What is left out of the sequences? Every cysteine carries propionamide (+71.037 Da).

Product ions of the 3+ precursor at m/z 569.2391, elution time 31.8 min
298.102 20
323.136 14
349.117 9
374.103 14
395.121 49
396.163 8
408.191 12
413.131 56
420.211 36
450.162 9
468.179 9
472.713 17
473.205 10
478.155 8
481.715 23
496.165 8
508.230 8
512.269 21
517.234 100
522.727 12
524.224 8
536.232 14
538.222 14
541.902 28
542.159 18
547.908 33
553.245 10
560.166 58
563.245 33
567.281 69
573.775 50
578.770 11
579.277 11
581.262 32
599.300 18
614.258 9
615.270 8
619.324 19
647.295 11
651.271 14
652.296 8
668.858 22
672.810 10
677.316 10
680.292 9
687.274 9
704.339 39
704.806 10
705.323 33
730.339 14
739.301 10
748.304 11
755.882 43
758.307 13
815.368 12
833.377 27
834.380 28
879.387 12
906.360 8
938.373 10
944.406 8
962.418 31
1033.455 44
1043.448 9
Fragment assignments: 298.102 b3 | 395.121 b4-H2O | 408.191 y7-H2O²⁺ | 413.131 b4 | 420.211 y4 | 472.713 y8-H2O²⁺ | 473.205 y8-NH3²⁺ | 481.715 y8²⁺ | 496.165 b5-CH4SO | 508.230 y9-H2O²⁺ | 517.234 y9²⁺ | 542.159 b5-H2O | 547.908 parent-CH4SO³⁺ | 560.166 b5 | 567.281 y5 | 573.775 y10²⁺ | 647.295 y11²⁺ | 672.810 y12-CH4SO²⁺ | 680.292 b7-CH4SO | 704.339 y6 | 704.806 y12²⁺ | 815.368 y7-H2O | 833.377 y7 | 834.380 y7 M+1 | 938.373 b9-CH4SO | 944.406 y8-H2O | 962.418 y8 | 1033.455 y9
Putative IDs: {"(pyro)-EGEDM(ox)IAEEHFGSEK": "medium, 75%"}
Measured neutral mass: 1704.695 Da

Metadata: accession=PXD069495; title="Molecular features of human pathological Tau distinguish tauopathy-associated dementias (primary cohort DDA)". The sample is from Homo sapiens. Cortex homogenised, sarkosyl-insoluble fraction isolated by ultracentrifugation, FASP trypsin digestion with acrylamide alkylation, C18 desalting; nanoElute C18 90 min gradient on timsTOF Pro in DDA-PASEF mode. Sample details: material: cerebral cortex; clinical group: chronic traumatic encephalopathy; extract: sarkosyl-insoluble fraction. Peptides were generated by digestion with trypsin. For these measurements the instrument was timsTOF Pro.